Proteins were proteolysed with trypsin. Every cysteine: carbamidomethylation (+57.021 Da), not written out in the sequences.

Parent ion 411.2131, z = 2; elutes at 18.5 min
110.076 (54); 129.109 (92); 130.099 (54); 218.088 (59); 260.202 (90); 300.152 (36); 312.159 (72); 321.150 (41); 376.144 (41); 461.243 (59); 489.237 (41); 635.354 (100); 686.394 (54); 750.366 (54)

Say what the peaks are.
  260.202 y2
  635.354 y5
  750.366 y6
  300.152 b3
  489.237 internal IM[Oxidation]DI

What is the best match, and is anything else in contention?
  ADIM[Oxidation]DIK | very strong

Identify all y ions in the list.
y2, y5 and y6.